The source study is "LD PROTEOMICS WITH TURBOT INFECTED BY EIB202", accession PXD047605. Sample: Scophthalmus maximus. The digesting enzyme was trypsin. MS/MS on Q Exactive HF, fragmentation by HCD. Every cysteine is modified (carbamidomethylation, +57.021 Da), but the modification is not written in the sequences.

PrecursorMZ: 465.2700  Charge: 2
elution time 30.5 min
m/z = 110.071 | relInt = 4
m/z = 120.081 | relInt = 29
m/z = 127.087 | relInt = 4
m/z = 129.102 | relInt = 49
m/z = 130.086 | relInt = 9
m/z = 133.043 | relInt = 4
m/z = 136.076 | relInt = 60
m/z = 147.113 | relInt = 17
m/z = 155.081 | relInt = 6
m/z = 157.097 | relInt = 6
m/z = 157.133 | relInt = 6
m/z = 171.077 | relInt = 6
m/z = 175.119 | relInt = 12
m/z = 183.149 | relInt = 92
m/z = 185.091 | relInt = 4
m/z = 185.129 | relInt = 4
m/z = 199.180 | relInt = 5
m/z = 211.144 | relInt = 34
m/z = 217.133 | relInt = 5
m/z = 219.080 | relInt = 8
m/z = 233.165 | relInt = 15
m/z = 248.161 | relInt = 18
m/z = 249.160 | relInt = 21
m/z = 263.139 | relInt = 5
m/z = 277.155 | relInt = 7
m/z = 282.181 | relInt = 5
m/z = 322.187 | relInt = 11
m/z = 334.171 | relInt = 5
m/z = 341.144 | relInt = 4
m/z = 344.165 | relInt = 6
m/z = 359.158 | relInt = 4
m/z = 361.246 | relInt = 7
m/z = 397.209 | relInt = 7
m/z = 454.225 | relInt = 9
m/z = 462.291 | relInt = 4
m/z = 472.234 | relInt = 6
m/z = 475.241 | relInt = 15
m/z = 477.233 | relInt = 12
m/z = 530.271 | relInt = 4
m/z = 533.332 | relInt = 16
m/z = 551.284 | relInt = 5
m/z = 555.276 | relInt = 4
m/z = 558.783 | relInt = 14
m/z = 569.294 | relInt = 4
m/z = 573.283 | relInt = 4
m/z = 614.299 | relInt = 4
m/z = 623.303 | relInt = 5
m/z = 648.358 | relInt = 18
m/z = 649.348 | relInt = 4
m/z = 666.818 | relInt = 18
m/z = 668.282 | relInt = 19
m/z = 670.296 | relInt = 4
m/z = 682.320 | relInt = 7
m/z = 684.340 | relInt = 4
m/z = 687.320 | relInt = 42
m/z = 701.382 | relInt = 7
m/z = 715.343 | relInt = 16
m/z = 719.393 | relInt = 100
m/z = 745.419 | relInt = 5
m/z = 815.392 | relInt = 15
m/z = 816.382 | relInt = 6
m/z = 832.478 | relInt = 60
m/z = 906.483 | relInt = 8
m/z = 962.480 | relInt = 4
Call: PLADATLTK (high)
Formula: C41H72N10O14; Monoisotopic mass: 928.5229 Da; Share of listed intensity explained: 51%; Cleavages seen: 8 of 8; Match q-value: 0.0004; Measured neutral mass: 928.525 Da; Cleavage: one end was not made by the enzyme
Peak assignments: 147.113 [y1], 248.161 [y2], 361.246 [y3], 462.291 [y4], 533.332 [y5], 648.358 [y6], 719.393 [y7], 832.478 [y8], 211.144 [b2], 282.181 [b3], 397.209 [b4], 569.294 [b6], 129.102 [y1-H2O], 130.086 [y1-NH3], 701.382 [y7-H2O], 551.284 [b6-H2O], 183.149 [a2], 157.133 [int(LA-CO)], 185.129 [int(LA)], 359.158 [int(ADAT)]